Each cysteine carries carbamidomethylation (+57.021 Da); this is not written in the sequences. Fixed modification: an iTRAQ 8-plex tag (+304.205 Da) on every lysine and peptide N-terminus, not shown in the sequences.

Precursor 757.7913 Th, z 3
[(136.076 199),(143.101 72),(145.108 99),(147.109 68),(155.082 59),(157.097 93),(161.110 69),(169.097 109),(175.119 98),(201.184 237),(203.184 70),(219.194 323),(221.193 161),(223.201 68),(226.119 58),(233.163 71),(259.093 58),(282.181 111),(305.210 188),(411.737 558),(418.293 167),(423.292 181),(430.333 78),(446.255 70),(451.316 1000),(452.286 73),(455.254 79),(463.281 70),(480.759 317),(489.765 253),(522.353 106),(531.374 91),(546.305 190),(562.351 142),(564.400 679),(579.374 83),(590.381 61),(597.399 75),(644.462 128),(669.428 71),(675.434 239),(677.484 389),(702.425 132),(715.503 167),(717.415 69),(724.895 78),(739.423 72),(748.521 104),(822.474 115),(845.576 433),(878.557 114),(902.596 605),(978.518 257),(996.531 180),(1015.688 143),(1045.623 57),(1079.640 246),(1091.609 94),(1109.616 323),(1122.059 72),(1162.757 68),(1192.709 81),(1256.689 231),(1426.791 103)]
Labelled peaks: 451.316 y1 | 564.400 y2 | 677.484 y3 | 748.521 y4 | 845.576 y5 | 423.292 y5²⁺ | 902.596 y6 | 1015.688 y7 | 1162.757 y8 | 463.281 b2 | 562.351 b3 | 675.434 b4 | 822.474 b5 | 996.531 b7 | 1109.616 b8 | 1256.689 b9 | 1426.791 b11 | 978.518 b7-H2O | 1045.623 b8-CH4SO | 1091.609 b8-H2O | 155.082 internal GP | 169.097 internal PA | 226.119 internal GPA | 282.181 internal PAL | 305.210 intact tag
Candidates: {"GTVLM(ox)SSLFLGPALLK": 0.99}
Mods: oxidation on M5; Molecular formula: C91[13C]14H179N23[15N]2O27S; Matched intensity: 54%; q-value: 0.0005; Protein match: Uncharacterized protein (PTTT1_LOCUS24813, A0A8J9S9W7); Protein positions: 56-71; Organism: Phaeodactylum tricornutum; Observed mass: 2270.352 Da; Order not shown by the fragments: G1-T2

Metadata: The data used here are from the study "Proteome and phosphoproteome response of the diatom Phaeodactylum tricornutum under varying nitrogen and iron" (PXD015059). Biological source: Phaeodactylum tricornutum. Sample details: material: cells. For digestion, trypsin was used. The mass spectrometer was LTQ Orbitrap Velos.